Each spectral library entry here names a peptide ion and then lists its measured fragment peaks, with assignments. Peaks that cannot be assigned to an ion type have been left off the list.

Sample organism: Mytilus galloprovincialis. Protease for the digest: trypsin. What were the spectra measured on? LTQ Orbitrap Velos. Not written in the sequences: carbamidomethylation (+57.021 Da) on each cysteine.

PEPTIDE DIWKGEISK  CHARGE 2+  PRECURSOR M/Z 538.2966
129.103 (179)[y1-H2O] 130.087 (69)[y1-NH3] 147.113 (105)[y1] 159.092 (999)[immonium W] 186.124 (29)[int. KG] 187.072 (55)[int. GE] 201.124 (768)[a2] 216.135 (75)[y2-H2O]
229.119 (46)[b2] 234.146 (232)[y2] 300.155 (25)[int. GEI] 347.230 (58)[y3] 424.238 (70)[y7++] 428.253 (41)[int. KGEI] 501.247 (29)[int. WKGE] 515.284 (28)[y5-H2O]
533.295 (214)[y5] 661.391 (159)[y6] 729.360 (41)[b6] 847.471 (146)[y7]
Assignment confidence: 0.99

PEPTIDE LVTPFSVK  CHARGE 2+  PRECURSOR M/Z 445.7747
120.081 (130)[immonium F] 129.103 (107)[y1-H2O] 130.087 (81)[y1-NH3] 147.113 (198)[y1] 159.113 (137)[int. SV-CO] 171.113 (202)[int. TP-CO] 173.129 (78)[int. VT-CO] 181.098 (165)[int. TP-H2O]
185.166 (999)[a2] 187.108 (46)[int. SV] 199.109 (122)[int. TP] 201.124 (139)[int. VT] 207.114 (67)[int. FS-CO] 213.161 (389)[b2] 217.096 (38)[int. FS-H2O] 217.134 (528)[int. PF-CO]
235.108 (74)[int. FS] 245.129 (238)[int. PF] 246.182 (79)[y2] 289.172 (99)[y5++] 314.151 (192)[int. PFS-H2O] 328.166 (74)[int. TPF-H2O] 332.161 (185)[int. PFS] 333.215 (182)[y3]
339.696 (54)[y6++] 346.178 (45)[int. TPF] 380.226 (63)[y7-H2O++] 433.210 (79)[int. TPFS] 436.768 (41)[prec-H2O++] 480.282 (114)[y4] 577.336 (388)[y5] 660.373 (84)[y6-H2O]
678.384 (839)[y6] 759.443 (60)[y7-H2O] 777.453 (139)[y7]
Assignment confidence: 0.99

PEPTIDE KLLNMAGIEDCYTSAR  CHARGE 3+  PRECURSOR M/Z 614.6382
133.043 (221)[immonium C(cam)] 136.076 (723)[immonium Y] 143.119 (209)[int. GI-CO] 158.093 (439)[y1-NH3] 159.077 (217)[int. SA] 171.077 (207)[int. TS-H2O] 171.113 (99)[int. GI] 175.120 (881)[y1]
189.088 (120)[int. TS] 199.181 (208)[int. LL-CO] 214.193 (90)[a2] 224.177 (206)[b2-H2O] 227.176 (100)[int. LL] 228.135 (249)[int. LN] 229.130 (180)[y2-NH3] 246.093 (156)[int. NM]
246.157 (140)[y2] 276.066 (165)[int. DC] 316.164 (99)[y3-NH3] 317.129 (100)[int. NMA] 333.189 (490)[y3] 337.261 (146)[b3-H2O] 341.218 (88)[int. LLN] 355.272 (129)[b3]
434.238 (999)[y4] 452.288 (153)[b4-NH3] 469.315 (115)[b4] 597.301 (808)[y5] 600.361 (177)[b5] 671.395 (114)[b6] 711.390 (97)[b7-NH3] 728.416 (536)[b7]
757.334 (531)[y6] 841.500 (207)[b8] 872.358 (459)[y7] 983.391 (194)[y8-H2O] 1001.401 (362)[y8]
Assignment confidence: 0.99

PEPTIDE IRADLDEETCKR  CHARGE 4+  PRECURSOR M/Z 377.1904
133.043 (25)[immonium C(cam)] 158.092 (77)[y1-NH3] 175.119 (230)[y1] 187.071 (30)[int. AD] 217.082 (102)[int. DE-CO] 228.145 (26)[int. RA] 228.632 (173)[b4++] 245.077 (62)[int. DE]
253.166 (286)[b2-NH3] 270.192 (101)[b2] 282.650 (59)[y4++] 303.214 (44)[y2] 313.139 (29)[y7+++] 338.166 (91)[y5-H2O++] 341.229 (32)[b3] 342.688 (37)[b6++]
343.171 (127)[int. RAD] 347.171 (109)[y5++] 350.835 (35)[y8+++] 372.688 (66)[prec-H2O++++] 372.938 (49)[prec-H2O++++ isotope] 402.687 (295)[y6-H2O++] 411.692 (354)[y6++] 456.256 (772)[b4]
460.199 (97)[y7-H2O++] 463.244 (55)[y3] 464.889 (316)[y11+++] 469.205 (999)[y7++] 516.740 (26)[y8-H2O++] 525.747 (131)[y8++] 564.291 (111)[y4] 569.340 (116)[b5]
583.260 (28)[y9++] 684.367 (38)[b6] 693.334 (78)[y5]
Assignment confidence: 0.99